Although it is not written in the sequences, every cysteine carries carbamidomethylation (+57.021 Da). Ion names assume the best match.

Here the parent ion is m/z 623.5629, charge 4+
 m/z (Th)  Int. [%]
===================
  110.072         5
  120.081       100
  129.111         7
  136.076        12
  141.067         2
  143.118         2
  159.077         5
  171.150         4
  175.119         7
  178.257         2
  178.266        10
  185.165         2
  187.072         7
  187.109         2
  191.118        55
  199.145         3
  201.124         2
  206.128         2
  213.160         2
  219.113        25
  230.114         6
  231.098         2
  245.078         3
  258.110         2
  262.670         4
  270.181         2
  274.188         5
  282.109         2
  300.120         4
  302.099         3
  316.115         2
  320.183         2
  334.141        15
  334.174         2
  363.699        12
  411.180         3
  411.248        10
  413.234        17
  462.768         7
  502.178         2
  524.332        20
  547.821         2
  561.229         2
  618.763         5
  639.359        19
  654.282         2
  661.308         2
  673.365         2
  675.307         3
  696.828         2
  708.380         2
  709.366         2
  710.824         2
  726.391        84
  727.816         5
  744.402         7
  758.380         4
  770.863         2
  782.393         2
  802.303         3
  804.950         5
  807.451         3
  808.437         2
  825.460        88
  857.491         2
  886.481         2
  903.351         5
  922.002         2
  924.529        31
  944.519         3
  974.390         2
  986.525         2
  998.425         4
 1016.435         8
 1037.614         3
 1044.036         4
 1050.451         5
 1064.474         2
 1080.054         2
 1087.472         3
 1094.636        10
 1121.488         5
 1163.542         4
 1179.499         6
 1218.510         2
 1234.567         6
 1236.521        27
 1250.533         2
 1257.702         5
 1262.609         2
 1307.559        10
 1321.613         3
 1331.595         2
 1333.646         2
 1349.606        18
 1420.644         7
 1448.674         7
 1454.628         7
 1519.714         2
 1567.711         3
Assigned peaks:
y1 +R 175.119
y2 +V 274.188
y3 +H 411.248
y3++ 206.128
y4 +L 524.332
y4++ 262.670
y5 +D 639.359
y5++ 320.183
y6 +S 726.391
y6++ 363.699
y7 +V 825.460
y7++ 413.234
y8 +V 924.529
y8++ 462.768
y9 +L 1037.614
y10 +G 1094.636
y10++ 547.821
y11 +Y 1257.702
y14++ +HTL 804.950
y15++ +Y 886.481
y16++ +A 922.002
y17++ +E 986.525
y18++ +D 1044.036
y20+++ +DA 758.380
b2 +FA 219.113
b3 +D 334.141
b10++ 561.229
b13 +LYG 1454.628
b13++ 727.816
b14 +L 1567.711
y6-H2O 708.380
y6-NH3 709.366
y7-H2O 807.451
y7-NH3 808.437
a2 191.118
AD-CO internal 159.077
VV-CO internal 171.150
LV-CO internal 185.165
AD internal 187.072
VS internal 187.109
VV internal 199.145
LV internal 213.160
DE internal 245.078
ADA internal 258.110
GLV internal 270.181
DAD internal 302.099
ADE internal 316.115
LYG internal 334.174
imm(H) 110.072
imm(F) 120.081
imm(Y) 136.076
First choice: FADADEAYHTLYGLVVSDLHVR (very high)
Molecular formula: C113H167N29O35
Precursor error: +1.8 ppm
Matched intensity: 74%
Bonds covered: 19 of 21
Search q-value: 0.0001
From protein: Probable transcriptional regulator protein, TetR family (RHE_CH02745, Q2K6M1)
Protein's organism: Rhizobium etli
Observed mass: 2490.222 Da

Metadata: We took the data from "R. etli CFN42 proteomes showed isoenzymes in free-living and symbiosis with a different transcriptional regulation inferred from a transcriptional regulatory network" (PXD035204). The sample originates from Rhizobium etli CFN 42. Experimental condition: strain: CFN42; material: free-living cells; setting: free-living culture; time: 6 h growth; medium: minimal medium with ammonium chloride and succinate. The peptides come from proteins digested with trypsin. Which instrument and fragmentation? LTQ and HCD.